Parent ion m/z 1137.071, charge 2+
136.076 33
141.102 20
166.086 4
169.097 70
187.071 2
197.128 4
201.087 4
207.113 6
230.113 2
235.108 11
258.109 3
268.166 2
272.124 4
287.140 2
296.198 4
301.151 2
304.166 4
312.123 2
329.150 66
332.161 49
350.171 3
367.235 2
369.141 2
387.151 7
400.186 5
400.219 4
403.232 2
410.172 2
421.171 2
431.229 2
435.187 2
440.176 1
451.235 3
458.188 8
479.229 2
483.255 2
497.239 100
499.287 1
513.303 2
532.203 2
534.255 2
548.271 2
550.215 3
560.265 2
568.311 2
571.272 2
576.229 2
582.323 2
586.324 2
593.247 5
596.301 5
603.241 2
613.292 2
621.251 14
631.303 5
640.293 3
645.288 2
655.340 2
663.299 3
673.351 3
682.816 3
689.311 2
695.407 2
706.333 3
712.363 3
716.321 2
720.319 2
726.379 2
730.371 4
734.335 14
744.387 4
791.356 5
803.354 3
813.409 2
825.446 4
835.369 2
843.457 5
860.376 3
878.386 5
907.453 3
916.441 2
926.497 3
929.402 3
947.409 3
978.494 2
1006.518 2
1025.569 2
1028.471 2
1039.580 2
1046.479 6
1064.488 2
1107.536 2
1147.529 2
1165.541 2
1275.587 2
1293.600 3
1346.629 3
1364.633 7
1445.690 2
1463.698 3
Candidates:
1. ADAEAYLGSSVTQAVITVPAYF (99%)
Formula: C104H157N23O34 | Calculated monoisotopic mass: 2272.1263 Da | Cleavages seen: 18 of 21 | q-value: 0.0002 | From protein: Chaperone protein DnaK (dnaK, A0A857DFR9) | Precursor neutral mass: 2272.127 Da | Specificity: one end was not made by the enzyme
Labelled peaks: 136.076 -> imm. Y, 141.102 -> internal PA-CO, 166.086 -> y1, 169.097 -> internal PA, 187.071 -> b2, 197.128 -> internal VP, 201.087 -> internal AE, 207.113 -> internal AY-CO, 230.113 -> a3, 235.108 -> internal AY, 258.109 -> b3, 268.166 -> internal VPA, 272.124 -> internal AEA, 301.151 -> internal TQA, 329.150 -> y2, 332.161 -> internal PAY, 369.141 -> b4-H2O, 387.151 -> b4, 400.186 -> y3, 400.219 -> internal VTQA, 431.229 -> internal VPAY, 435.187 -> internal AEAY, 440.176 -> b5-H2O, 458.188 -> b5, 479.229 -> y4-H2O, 497.239 -> y4, 596.301 -> y5, 603.241 -> b6-H2O, 621.251 -> b6, 716.321 -> b7-H2O, 734.335 -> b7, 791.356 -> b8, 860.376 -> b9-H2O, 878.386 -> b9, 947.409 -> b10-H2O, 1046.479 -> b11-H2O, 1064.488 -> b11, 1147.529 -> b12-H2O, 1165.541 -> b12, 1275.587 -> b13-H2O, 1293.600 -> b13, 1346.629 -> b14-H2O, 1364.633 -> b14, 1445.690 -> b15-H2O, 1463.698 -> b15

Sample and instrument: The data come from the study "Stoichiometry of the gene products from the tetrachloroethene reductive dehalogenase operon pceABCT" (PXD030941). Sample from Dehalobacter restrictus. Cell-free extracts and soluble and membrane fractions from cultures grown on H2 with tetrachloroethene were analysed by discovery shotgun proteomics. These runs guided peptide selection for a targeted, heavy-peptide quantification. The protein sample was treated with trypsin for digestion. Instrument: Orbitrap Exploris 480; fragmentation: HCD.